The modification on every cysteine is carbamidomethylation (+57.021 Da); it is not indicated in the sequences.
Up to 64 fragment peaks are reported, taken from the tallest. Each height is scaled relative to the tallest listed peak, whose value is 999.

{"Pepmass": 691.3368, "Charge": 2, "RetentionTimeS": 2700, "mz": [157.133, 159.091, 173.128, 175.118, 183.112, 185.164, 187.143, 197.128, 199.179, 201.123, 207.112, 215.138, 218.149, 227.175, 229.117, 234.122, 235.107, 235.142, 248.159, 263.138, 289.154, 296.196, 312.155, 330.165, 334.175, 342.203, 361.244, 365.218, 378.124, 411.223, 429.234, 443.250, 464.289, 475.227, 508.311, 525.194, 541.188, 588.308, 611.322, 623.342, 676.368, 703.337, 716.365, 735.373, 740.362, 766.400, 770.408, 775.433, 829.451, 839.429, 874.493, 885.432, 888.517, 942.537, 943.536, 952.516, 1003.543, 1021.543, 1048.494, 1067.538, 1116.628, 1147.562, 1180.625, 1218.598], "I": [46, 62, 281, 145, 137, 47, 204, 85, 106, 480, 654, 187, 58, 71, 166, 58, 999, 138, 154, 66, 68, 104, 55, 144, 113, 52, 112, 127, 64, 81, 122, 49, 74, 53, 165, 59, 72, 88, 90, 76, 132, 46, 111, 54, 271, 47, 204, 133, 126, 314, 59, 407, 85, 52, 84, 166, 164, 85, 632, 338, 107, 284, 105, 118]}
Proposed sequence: YAVYDFDFLTK
Est. probability: 99%
PTMs: none; Molecular formula: C68H92N12O19; Precursor error: -0.8 ppm; Matched intensity: 40%; Measured neutral mass: 1380.659 Da; Order taken from the database: T10-K11
Assigned peaks:
235.107: b2
207.112: a2
1048.494: y8
885.432: y7
1147.562: y9
770.408: y6
508.311: y4
248.159: y2
1218.598: y10
334.175: b3
361.244: y3
623.342: y5
541.188: int YDFD
525.194: int DFDF
Further peaks fit a co-eluting peptide: VTIDLVEM[+15.9949]VFAK (2+), giving b2 201.123, y2 218.149, y3 365.218, b4 429.234, y5 611.322, y6 740.362, y7 839.429, y8 952.516, y9 1067.538, y10 1180.625

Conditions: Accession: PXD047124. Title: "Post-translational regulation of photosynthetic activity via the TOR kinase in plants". Source species: Nicotiana benthamiana. The proteins had been digested by trypsin. Instrument = Q Exactive; fragmentation = HCD.